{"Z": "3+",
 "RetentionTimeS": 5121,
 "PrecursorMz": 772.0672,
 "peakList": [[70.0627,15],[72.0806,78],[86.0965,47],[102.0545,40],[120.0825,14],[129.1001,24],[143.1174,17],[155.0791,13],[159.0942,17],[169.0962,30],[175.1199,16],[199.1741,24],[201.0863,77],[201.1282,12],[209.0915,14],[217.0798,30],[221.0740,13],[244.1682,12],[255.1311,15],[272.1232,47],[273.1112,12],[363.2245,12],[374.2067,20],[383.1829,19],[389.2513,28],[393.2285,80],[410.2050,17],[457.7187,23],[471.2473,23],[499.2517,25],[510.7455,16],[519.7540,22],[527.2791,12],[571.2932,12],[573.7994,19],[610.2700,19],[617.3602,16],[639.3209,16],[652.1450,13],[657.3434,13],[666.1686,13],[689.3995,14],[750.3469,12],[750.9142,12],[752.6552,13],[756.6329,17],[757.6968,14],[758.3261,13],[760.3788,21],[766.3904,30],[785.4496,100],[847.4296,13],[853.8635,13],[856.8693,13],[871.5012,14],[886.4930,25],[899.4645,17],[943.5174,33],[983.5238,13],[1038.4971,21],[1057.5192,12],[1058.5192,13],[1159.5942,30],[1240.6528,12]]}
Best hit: AEAAGVEVETVVSEGTPASEILR
Estimated probability: 0.90
Formula: C98H164N26O38 | Calculated monoisotopic mass: 2313.1700 Da | Error: +4.2 ppm | Bonds covered: 9 of 22 | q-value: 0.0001 | Protein match: Stress response protein (usp, I3R3W1) | Location: 75-97 | Precursor neutral mass: 2313.180 Da | Order not fixed by the main ion series: A1-E2, A4-V6, E7-V12, S13-E14, P17-A18, S19-L22
Fragment assignments: 175.12 (y(1)), 617.36 (y(5)), 785.45 (y(7)), 393.23 (y(7)++), 886.49 (y(8)), 943.52 (y(9)), 1159.59 (y(11)), 201.09 (b(2)), 272.12 (b(3)), 499.25 (b(6)), 571.29 (y(11)-H2O++), 1240.65 (y(12)-H2O), 899.46 (y(17)-H2O++), 766.39 (p-NH3+++), 169.10 (int(PA)), 217.08 (int(SE)), 72.08 (V immonium), 86.10 (L/I immonium), 102.05 (E immonium)

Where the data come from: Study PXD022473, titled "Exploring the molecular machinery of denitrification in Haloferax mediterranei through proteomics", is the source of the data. Sample origin: Haloferax mediterranei ATCC 33500. Conditions of this sample: strain: R-4 (ATCC 33500); material: membrane fraction (detergent micelles); genotype: wild type; treatment: anaerobic with 50 mM nitrate (denitrifying); time: 6 days anaerobic incubation; medium: 20% salt water with 0.5% yeast extract; extract: Triton X-100 solubilised membrane proteins; method: reversed-phase peptide LC, positive ESI QTOF, Auto MS/MS. Protein cleavage by trypsin. How were the ions fragmented? By CID.